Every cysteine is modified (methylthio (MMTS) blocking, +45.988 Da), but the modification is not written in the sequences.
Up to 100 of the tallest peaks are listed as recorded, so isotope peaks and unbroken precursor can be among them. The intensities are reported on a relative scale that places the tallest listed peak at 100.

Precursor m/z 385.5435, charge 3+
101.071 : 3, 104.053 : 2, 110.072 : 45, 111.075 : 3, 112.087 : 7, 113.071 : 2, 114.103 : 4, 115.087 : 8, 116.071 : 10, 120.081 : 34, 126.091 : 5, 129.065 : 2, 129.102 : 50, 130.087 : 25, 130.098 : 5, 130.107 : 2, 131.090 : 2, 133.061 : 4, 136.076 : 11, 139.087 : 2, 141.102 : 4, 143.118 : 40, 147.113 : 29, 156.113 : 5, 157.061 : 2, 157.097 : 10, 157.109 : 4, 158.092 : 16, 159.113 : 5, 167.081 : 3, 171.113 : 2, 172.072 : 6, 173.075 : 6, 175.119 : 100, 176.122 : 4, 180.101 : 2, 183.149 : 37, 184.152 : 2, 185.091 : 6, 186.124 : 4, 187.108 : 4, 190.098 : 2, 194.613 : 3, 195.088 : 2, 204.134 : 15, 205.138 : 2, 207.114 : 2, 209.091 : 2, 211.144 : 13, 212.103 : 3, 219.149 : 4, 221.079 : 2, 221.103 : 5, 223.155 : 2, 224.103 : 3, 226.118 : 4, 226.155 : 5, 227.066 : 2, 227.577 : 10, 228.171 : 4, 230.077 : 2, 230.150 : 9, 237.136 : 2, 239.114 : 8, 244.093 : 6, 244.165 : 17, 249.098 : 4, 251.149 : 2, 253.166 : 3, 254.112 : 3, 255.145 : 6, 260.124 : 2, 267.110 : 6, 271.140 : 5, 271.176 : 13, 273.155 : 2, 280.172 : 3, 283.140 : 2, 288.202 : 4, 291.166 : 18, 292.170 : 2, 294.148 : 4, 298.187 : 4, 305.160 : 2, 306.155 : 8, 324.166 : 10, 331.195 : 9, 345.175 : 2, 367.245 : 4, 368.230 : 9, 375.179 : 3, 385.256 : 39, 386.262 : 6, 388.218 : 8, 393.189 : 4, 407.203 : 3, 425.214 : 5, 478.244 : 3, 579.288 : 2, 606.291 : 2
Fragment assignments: [(110.072, "imm(H)"), (111.075, "imm(H) iso1"), (129.102, "y1-H2O"), (130.087, "y1-NH3"), (130.107, "y1-H2O iso1"), (131.090, "y1-NH3 iso1"), (147.113, "y1"), (159.113, "a2"), (186.124, "y2-H2O"), (187.108, "b2"), (194.613, "y4^2"), (204.134, "y2"), (205.138, "y2 iso1"), (273.155, "y3-H2O"), (291.166, "y3"), (292.170, "y3 iso1"), (306.155, "b3-H2O"), (324.166, "b3"), (345.175, "internal-TATA"), (388.218, "y4"), (407.203, "b4-H2O"), (425.214, "b4"), (478.244, "b5-H2O"), (579.288, "b6-H2O")]
Match: SVHTATAVPSGK - 99%
Modifications: none; Calculated monoisotopic mass: 1153.6091 Da; Intensity explained: 30%; Cleavages seen: 7 of 11; Protein: DNA polymerase alpha catalytic subunit (POLA1, P09884); Protein positions: 195-206; Taxon: Homo sapiens; Termini: one end was not made by the enzyme; Residues the ladder does not order: S1-V2, A5-V8

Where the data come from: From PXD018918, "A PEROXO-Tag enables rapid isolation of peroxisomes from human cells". The biological material was derived from Homo sapiens. Recorded for this sample: strain: HEK293T; material: whole-cell lysate; extract: none (whole-cell digest); pool: Control-PEROXO and HA-PEROXO cells combined, high pH fractionated. Protease: trypsin. Source instrument: Q Exactive HF-X.